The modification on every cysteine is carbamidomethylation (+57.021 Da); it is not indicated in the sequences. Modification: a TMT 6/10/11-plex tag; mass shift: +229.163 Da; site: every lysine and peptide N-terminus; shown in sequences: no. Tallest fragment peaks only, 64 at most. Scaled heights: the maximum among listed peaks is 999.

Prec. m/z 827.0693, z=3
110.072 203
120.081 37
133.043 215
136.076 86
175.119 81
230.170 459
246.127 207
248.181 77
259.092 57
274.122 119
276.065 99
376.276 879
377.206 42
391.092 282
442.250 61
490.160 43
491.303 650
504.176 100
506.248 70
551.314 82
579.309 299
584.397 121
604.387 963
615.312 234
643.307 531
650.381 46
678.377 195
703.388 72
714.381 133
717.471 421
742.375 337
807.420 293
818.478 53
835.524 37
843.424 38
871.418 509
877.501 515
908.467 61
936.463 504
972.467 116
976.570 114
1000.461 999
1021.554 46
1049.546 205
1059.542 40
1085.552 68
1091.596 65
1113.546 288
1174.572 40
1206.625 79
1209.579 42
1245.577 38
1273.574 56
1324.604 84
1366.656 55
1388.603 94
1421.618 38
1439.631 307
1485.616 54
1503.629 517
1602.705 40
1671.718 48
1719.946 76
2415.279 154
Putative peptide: M[Oxidation]EHVEELCDDVCILDK
Probability: 0.99
Lower-ranked matches: nothing close
Chemical formula: C98[13C]8H173N23[15N]2O36S3 | Theoretical neutral mass: 2478.1846 Da | Explained intensity: 91% | Backbone bonds with an ion: 15 of 15
Marked peaks:
immonium H	110.072
immonium C(cam)	133.043
cleaved tag	230.170
internal LC-CO	246.127
internal EE	259.092
internal LC	274.122
internal CD	276.065
y1+	376.276
b1+	377.206
internal CDD	391.092
b2-CH4SO+	442.250
internal CDDV	490.160
y2+	491.303
internal LCDD	504.176
b2+	506.248
b3-CH4SO+	579.309
y3+	604.387
a3+	615.312
b3+	643.307
b4-CH4SO+	678.377
a4+	714.381
y4+	717.471
b4+	742.375
b5-CH4SO+	807.420
a5+	843.424
b5+	871.418
y5+	877.501
b6-CH4SO+	936.463
a6+	972.467
y6+	976.570
b6+	1000.461
b7-CH4SO+	1049.546
a7+	1085.552
y7+	1091.596
b7+	1113.546
y8+	1206.625
b8-CH4SO+	1209.579
a8+	1245.577
b8+	1273.574
b9-CH4SO+	1324.604
y9+	1366.656
b9+	1388.603
b10-CH4SO+	1439.631
b10-H2O+	1485.616
b10+	1503.629
b11+	1602.705

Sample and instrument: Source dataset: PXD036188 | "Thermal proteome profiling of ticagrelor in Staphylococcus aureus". Sample from Staphylococcus aureus. Conditions of this sample: tmt mix: ticagrelor doses and temperatures (2D thermal proteome profiling). Proteolysis: trypsin. Instrument | Q Exactive.